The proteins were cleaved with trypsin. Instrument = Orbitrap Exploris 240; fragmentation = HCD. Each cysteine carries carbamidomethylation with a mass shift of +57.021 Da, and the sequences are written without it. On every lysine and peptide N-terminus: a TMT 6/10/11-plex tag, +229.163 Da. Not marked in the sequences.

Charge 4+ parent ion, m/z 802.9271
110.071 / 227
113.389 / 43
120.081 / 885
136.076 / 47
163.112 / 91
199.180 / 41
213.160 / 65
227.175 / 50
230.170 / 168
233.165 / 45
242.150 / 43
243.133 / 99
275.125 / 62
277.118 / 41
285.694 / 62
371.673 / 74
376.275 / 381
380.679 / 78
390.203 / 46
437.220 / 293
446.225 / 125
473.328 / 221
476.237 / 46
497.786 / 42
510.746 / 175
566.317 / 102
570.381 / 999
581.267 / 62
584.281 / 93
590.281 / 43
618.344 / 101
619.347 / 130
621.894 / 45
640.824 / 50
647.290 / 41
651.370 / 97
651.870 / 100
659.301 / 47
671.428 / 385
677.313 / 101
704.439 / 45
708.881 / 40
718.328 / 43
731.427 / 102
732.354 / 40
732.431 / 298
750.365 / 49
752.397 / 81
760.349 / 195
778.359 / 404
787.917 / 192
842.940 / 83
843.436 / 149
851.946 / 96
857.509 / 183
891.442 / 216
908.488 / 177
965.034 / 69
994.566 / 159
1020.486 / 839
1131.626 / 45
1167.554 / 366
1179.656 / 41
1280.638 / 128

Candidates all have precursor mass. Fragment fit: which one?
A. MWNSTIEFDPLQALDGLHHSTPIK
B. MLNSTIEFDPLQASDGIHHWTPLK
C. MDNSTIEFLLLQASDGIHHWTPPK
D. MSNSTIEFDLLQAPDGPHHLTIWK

C (MDNSTIEFLLLQASDGIHHWTPPK).

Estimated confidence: 0.99
Peaks accounted for: 570.381 (y_3), 120.081 (imm. F), 1020.486 (b_7), 778.359 (b_5), 671.428 (y_4), 376.275 (y_1), 1167.554 (b_8), 110.071 (imm. H), 473.328 (y_2), 891.442 (b_6), 760.349 (b_5-H2O), 787.917 (y_12^2+), 857.509 (y_5), 908.488 (y_14^2+), 230.170 (cleaved tag), 994.566 (y_6), 843.436 (y_13-NH3^2+), 1280.638 (b_9), 566.317 (y_7^2+), 677.313 (b_4), 651.870 (y_9^2+ 13C), 243.133 (int. IE), 651.370 (y_9^2+), 851.946 (y_13^2+), 842.940 (y_13-H2O^2+), 752.397 (y_11^2+), 965.034 (y_15^2+), 285.694 (y_3^2+), 275.125 (int. HH), 227.175 (int. LL), 750.365 (a_5), 659.301 (b_4-H2O), 390.203 (int. IEF), 476.237 (b_2), 1131.626 (y_7), 242.150 (int. LQ), 590.281 (b_3), 497.786 (y_6^2+), 199.180 (int. LL-CO), 277.118 (int. EF), 708.881 (y_10^2+)